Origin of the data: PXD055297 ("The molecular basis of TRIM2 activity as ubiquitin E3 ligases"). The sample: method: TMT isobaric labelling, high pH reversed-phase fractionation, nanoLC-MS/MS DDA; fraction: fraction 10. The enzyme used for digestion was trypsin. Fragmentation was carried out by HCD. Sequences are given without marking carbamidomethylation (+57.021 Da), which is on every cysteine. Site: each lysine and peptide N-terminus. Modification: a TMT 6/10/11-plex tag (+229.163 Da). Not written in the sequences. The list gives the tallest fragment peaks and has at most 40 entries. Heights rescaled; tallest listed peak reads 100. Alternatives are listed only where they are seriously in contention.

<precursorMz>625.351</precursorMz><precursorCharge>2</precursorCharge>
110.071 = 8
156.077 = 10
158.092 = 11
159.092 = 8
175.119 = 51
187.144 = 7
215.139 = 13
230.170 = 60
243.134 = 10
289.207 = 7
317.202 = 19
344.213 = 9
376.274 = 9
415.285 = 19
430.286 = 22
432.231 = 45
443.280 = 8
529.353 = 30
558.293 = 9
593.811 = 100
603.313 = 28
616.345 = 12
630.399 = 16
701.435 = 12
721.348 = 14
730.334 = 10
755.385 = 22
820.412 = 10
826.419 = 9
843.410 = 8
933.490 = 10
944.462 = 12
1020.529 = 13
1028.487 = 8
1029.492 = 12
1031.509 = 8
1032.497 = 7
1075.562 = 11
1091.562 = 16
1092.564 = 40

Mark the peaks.
175.12  y1 +R
721.35  y7
820.41  y8 +V
933.49  y9 +L
317.20  b1 +S
430.29  b2 +L
529.35  b3 +V
630.40  b4 +T
701.44  b5 +A
1075.56  b9
158.09  y1-NH3
289.21  a1
616.35  prec-H2O++
230.17  tag ion

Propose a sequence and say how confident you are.
1. SLVTATSGER: confident

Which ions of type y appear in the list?
y1, y7, y8 and y9.